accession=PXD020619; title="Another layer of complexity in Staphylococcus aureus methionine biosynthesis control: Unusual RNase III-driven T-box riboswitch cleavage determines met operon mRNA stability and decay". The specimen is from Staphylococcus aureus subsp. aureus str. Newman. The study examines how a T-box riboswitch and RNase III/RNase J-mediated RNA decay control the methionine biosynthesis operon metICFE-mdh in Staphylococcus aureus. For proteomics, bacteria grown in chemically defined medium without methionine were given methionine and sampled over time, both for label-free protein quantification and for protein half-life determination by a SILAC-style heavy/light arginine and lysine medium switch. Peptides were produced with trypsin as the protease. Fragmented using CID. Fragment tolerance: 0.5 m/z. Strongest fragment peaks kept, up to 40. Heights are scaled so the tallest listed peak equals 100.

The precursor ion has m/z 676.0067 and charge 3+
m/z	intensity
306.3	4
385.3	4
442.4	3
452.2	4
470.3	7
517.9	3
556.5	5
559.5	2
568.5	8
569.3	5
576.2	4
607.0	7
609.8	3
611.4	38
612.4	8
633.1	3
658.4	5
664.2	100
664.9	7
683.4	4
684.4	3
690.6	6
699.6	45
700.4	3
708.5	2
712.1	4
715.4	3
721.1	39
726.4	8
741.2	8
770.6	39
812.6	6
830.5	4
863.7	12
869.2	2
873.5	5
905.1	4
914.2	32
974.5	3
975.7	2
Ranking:
1) QATWVDLTHTFDPEIPR, probability 99%
PTMs: none
Chemical formula: C92H136N24O28
Monoisotopic mass: 2024.9956 Da
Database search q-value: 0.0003
Protein match: Uncharacterized protein (NWMN_0347, A0A0H3K6W6)
Species: Staphylococcus aureus
Neutral mass: 2024.998 Da
What each peak is:
385.3,y3
470.3,b4-17
556.5,y9^2
568.5,b10-18^2 or b5-18
607.0,y10^2
611.4,y5
612.4,y5 M+1
683.4,b6-18
699.6,b12-18^2
721.1,y12^2
726.4,y6
770.6,y13^2
863.7,y14^2
873.5,y7
914.2,y15^2
974.5,y8
975.7,y8 M+1